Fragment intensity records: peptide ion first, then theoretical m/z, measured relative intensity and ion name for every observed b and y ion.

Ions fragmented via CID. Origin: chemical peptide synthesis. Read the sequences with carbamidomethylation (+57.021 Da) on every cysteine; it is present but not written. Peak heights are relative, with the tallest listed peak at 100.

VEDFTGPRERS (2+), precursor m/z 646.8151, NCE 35
229.118 2 b2
262.151 6 y2
344.145 6 b3
351.188 2 y6++
391.194 3 y3
401.712 2 y7++
475.246 100 y8++
491.214 1 b4
532.760 46 y9++
592.261 2 b5
594.294 16 b10++
597.281 1 y10++
701.369 1 y6
902.437 2 b8
1031.479 6 b9

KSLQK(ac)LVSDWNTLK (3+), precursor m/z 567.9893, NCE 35
260.197 1 y2
314.195 11 b5++
361.245 3 y3
370.737 29 b6++
388.701 3 y6++
420.271 100 b7++
432.217 23 y7++
457.277 2 b4
463.787 18 b8++
475.287 7 y4
481.751 11 y8++
521.301 19 b9++
538.293 1 y9++
614.340 10 b10++
623.346 2 y10++
627.382 14 b5
661.367 16 y5
671.362 6 b11++
687.375 2 y11++
721.886 6 b12++
740.466 28 b6
776.394 17 y6
778.428 19 b13++
839.535 15 b7
863.426 88 y7
926.567 1 b8
962.494 15 y8
1041.594 1 b9

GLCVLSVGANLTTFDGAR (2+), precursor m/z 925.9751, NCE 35
303.178 3 y3
331.143 1 b3
418.204 10 y4
430.212 3 b4
543.296 11 b5
561.781 1 y11++
565.273 14 y5
611.315 4 y12++
630.328 2 b6
654.831 5 y13++
666.321 28 y6
711.373 34 y14++
729.396 14 b7
760.907 12 y15++
767.368 20 y7
786.418 10 b8
840.922 9 y16++
880.452 34 y8
897.464 4 y17++
971.498 2 b10
994.495 22 y9
1065.532 10 y10
1084.582 13 b11
1122.554 100 y11
1185.630 12 b12
1221.622 18 y12
1286.677 3 b13
1308.654 31 y13
1421.738 4 y14
1433.746 4 b14
1520.807 4 y15
1548.773 5 b15
1676.831 9 b17

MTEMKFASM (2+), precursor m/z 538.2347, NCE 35
233.095 31 b2
237.090 22 y2
308.127 2 y3
362.138 16 b3
422.191 3 y7++
455.196 17 y4
463.709 9 b8++
472.714 16 y8++
493.179 12 b4
583.291 23 y5
621.273 6 b5
714.331 39 y6
768.342 5 b6
839.379 34 b7
843.374 100 y7
926.411 31 b8
944.422 31 y8

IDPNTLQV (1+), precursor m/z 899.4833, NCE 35
541.262 10 b5
654.346 98 b6
671.372 40 y6
782.404 100 b7

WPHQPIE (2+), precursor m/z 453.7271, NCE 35
148.060 22 y1
261.145 4 y2
275.132 1 b4++
284.139 2 b2
312.161 1 y5++
323.658 10 b5++
358.197 82 y3
360.687 2 y6++
380.200 100 b6++
421.198 19 b3
486.256 7 y4
549.257 30 b4
623.315 6 y5
646.310 5 b5
720.367 9 y6
759.394 63 b6

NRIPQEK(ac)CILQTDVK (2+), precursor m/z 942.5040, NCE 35
271.151 7 b2
361.208 9 y3
384.235 26 b3
454.751 2 b7++
462.256 20 y4
481.288 2 b4
488.760 1 y8++
534.766 9 b8++
573.813 3 y9++
590.314 15 y5
591.308 15 b9++
609.347 13 b5
647.850 14 b10++
702.364 4 y11++
703.398 31 y6
711.880 24 b11++
738.389 35 b6
750.890 12 y12++
762.404 9 b12++
807.432 14 y13++
816.483 7 y7
819.917 25 b13++
869.451 33 b14++
885.483 6 y14++
908.495 35 b7
976.513 13 y8
1068.526 13 b8
1146.619 21 y9
1181.609 63 b9
1275.661 5 y10
1294.694 75 b10
1403.720 1 y11
1422.752 41 b11
1500.773 26 y12
1523.800 12 b12
1613.857 6 y13
1638.827 100 b13
1737.895 16 b14

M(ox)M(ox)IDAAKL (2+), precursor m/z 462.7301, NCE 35
260.197 46 y2
295.078 56 b2
315.695 12 y6++
331.234 42 y3
389.212 6 y7++
397.183 33 b7++
402.271 35 y4
408.162 40 b3
517.298 81 y5
523.189 38 b4
594.226 23 b5
630.382 100 y6
665.263 98 b6
777.417 10 y7
793.358 8 b7

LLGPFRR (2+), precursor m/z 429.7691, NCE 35
175.119 37 y1
227.175 22 b2
284.197 6 b3
288.174 24 y4++
316.685 100 y5++
331.220 4 y2
342.713 3 b6++
373.227 61 y6++
381.250 3 b4
478.288 2 y3
528.318 1 b5
575.341 9 y4
632.363 48 y5
684.419 40 b6
745.447 4 y6

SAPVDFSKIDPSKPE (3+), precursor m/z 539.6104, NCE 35
530.769 12 b10++
557.293 19 y5
631.817 12 y11++
681.351 6 y12++
729.877 100 y13++